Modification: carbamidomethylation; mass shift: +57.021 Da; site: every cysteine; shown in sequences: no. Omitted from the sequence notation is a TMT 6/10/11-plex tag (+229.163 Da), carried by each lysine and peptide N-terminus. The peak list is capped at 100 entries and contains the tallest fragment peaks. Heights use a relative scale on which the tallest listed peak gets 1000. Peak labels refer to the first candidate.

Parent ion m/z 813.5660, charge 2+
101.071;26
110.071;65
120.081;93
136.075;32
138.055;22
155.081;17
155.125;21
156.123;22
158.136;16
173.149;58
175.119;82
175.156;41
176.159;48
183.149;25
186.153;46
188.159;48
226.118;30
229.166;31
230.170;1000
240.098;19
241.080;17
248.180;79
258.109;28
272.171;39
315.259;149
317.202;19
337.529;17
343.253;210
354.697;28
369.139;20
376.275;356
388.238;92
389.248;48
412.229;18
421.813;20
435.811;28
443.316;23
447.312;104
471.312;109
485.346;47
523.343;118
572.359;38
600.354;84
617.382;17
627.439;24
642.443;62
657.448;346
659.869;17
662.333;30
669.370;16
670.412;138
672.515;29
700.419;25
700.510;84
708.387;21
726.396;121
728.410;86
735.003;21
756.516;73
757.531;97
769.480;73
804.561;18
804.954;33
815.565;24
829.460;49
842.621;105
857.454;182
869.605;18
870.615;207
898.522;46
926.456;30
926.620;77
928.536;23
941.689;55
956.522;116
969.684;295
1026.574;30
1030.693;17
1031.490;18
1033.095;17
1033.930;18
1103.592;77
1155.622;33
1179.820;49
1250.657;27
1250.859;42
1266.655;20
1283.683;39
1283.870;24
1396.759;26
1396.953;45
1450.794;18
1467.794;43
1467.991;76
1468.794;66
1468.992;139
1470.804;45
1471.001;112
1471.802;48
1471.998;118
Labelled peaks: 376.275 is y1 +K | 447.312 is y2 +A | 657.448 is y4 +PL | 756.516 is y5 +V | 869.605 is y6 +I | 926.620 is y7 +G | 1283.870 is y8 +K | 642.443 is y8^2 | 343.253 is b1 +L | 700.510 is b2 +K | 757.531 is b3 +G | 870.615 is b4 +I | 435.811 is b4^2 | 969.684 is b5 +V | 485.346 is b5^2 | 1179.820 is b7 +PL | 1250.859 is b8 +A | 315.259 is a1 | 672.515 is a2 | 842.621 is a4 | 941.689 is a5 | 804.561 is parent-H2O^2 | 627.439 is internal KGIV | 230.170 is tag ion
Sequence: LKGIVPLAK (firm)
Elemental formula: C69[13C]12H143N14[15N]3O16
Matched intensity: 49%
Backbone bonds with an ion: 7 of 8
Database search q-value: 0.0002
Neutral mass: 1625.117 Da
Likely also present: LQEQEVFFK/2 at m/z 813.47, with 471.312 is b2 | 523.343 is y2 | 600.354 is b3 | 670.412 is y3 | 728.410 is b4 | 769.480 is y4 | 857.454 is b5 | 898.522 is y5 | 956.522 is b6 | 1026.574 is y6 | 1103.592 is b7 | 1155.622 is y7 | 1250.657 is b8 | 1283.683 is y8

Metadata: Sample organism: Mus musculus. Experimental condition: material: primary lung fibroblasts; tmt channels: control, hypoosmotic, hyperosmotic, low temperature, high temperature (duplicates) mixed in one run. The proteins underwent trypsin digestion. For these measurements the instrument was Q Exactive and fragmentation was done by HCD.